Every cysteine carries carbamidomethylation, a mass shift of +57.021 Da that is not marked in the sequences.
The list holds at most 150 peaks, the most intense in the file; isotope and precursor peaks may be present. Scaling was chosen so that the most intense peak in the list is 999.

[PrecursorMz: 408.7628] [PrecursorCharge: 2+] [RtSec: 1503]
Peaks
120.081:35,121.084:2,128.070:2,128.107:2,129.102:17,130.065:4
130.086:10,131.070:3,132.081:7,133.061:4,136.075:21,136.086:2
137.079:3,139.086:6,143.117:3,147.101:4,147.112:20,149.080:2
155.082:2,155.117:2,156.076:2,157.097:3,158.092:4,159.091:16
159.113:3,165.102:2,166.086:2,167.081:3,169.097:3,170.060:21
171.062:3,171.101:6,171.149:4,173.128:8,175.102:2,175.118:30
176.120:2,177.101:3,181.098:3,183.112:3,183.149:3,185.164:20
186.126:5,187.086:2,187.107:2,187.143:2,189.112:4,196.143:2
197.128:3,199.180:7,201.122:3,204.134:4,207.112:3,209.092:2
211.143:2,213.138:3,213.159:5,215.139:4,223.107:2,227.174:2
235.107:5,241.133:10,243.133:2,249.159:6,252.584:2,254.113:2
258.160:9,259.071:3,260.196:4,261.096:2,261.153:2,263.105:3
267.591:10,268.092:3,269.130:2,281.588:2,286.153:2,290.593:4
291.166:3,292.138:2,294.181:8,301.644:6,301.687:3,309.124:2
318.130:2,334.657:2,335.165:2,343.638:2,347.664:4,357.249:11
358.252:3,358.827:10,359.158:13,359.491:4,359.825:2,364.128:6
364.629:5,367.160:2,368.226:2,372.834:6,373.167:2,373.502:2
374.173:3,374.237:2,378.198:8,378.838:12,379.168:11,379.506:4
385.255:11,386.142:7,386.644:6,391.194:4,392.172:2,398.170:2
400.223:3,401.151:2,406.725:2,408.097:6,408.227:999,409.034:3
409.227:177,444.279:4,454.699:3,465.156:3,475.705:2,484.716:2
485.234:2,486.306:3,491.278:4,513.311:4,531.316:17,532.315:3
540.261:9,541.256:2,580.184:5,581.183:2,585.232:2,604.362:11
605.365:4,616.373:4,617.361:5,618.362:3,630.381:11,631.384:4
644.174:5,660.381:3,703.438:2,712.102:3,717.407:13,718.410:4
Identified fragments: y1 +K 147.11 | y2 +G 204.13 | y3 +S 291.17 | y4 +S 378.20 | y5 +I 491.28 | y6 +L 604.36 | y7 +V 703.44 | b2 +LV 213.16 | y1-H2O 129.10 | y1-NH3 130.09 | y2-NH3 187.11 | a2 185.16 | y6 M+1 605.37
Proposed peptides:
  LVLISSGK: probable, 90%
Modified residues: none; Precursor error: -0.7 ppm; Explained intensity: 6%; Taxon: Mus musculus; Measured neutral mass: 815.511 Da; Residues whose order the peaks leave open: none

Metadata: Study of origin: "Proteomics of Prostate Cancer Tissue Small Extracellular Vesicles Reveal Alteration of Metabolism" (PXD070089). Organism: Mus musculus. Cleavage enzyme: trypsin. Instrument and fragmentation method: Q Exactive HF, HCD.